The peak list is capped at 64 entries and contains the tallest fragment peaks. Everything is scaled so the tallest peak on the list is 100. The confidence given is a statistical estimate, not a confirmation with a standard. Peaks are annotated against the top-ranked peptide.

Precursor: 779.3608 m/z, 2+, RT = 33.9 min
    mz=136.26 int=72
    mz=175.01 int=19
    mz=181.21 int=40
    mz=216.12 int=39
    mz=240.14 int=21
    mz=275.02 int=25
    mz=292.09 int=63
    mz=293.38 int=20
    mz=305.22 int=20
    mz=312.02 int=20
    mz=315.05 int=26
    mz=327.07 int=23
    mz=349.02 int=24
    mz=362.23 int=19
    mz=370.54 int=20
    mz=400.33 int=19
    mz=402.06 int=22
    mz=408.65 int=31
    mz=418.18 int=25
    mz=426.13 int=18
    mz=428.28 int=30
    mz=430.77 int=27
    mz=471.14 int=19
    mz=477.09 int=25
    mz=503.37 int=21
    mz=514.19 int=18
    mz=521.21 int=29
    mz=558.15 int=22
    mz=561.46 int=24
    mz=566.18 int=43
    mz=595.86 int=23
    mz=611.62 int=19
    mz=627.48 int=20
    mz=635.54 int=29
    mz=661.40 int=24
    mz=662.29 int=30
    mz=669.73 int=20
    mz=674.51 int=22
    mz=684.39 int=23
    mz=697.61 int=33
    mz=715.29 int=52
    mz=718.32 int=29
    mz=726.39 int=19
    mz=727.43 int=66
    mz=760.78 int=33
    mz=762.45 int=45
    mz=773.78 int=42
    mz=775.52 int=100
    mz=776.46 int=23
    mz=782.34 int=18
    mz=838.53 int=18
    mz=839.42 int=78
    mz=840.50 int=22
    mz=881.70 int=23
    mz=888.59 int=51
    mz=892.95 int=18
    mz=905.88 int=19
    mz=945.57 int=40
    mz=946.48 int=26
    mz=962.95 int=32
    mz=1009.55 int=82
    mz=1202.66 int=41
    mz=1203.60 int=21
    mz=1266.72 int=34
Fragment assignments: y6+ 782.34; y7+ +G 839.42; y8++ +I 477.09; y9+ +G 1009.55; y12+ +GSL 1266.72; b2+ +YQ 292.09; b4-H2O+ 418.18; y7+ iso1 840.50
Suggested sequence: YQGSLGIGM(+15.99)GQM(+15.99)QR (0.99)
Modified residues: oxidation on M9 and oxidation on M12; Elemental formula: C63H104N20O22S2; Error: -0.3 ppm; Explained intensity: 17%; Bond coverage: 5 of 13; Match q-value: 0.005; Residues whose order the peaks leave open: Y1-Q2, G3-L5, M9-R14

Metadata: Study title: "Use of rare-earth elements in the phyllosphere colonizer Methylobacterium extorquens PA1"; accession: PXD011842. Taxonomy: Methylorubrum extorquens PA1. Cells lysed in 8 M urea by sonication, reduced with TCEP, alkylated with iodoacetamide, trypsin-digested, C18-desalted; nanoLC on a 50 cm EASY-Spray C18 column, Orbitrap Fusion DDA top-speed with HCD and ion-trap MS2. Recorded for this sample: strain: PA1; material: bacterial cells; setting: in planta (Arabidopsis thaliana phyllosphere). The protein sample was treated with trypsin for digestion. The mass spectrometer used was Orbitrap Fusion, with HCD as the fragmentation method. Fragment masses are of low resolution, good to about 0.5 m/z.